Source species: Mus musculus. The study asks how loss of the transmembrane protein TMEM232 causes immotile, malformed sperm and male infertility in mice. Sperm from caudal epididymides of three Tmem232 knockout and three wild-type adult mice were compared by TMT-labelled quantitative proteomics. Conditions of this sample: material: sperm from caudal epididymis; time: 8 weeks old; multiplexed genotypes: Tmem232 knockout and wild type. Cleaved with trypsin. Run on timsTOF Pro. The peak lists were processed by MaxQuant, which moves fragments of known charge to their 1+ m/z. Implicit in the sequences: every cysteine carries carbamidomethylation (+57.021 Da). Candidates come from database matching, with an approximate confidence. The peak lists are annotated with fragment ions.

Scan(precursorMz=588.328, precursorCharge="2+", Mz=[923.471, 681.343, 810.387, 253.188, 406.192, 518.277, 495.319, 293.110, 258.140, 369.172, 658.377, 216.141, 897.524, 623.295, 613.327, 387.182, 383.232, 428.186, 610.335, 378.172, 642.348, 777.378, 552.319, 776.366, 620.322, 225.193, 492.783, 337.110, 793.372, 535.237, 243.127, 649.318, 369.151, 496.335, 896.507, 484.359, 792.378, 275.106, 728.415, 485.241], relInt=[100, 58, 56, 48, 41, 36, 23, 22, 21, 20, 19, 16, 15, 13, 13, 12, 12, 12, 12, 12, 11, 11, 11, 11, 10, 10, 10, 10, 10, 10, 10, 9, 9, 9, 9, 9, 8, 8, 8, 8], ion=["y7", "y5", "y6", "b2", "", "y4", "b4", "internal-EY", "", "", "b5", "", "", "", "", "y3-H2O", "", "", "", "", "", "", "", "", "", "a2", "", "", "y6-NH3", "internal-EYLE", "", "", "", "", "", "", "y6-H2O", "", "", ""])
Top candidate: [+26.0157]-LLLEYLEEK
How sure: fairly high, 90%
Other contenders: none found
Mods: an acetaldehyde adduct on the N-terminus
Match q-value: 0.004
Precursor neutral mass: 1174.641 Da
Residues the ladder does not order: L1-L2, L6-K9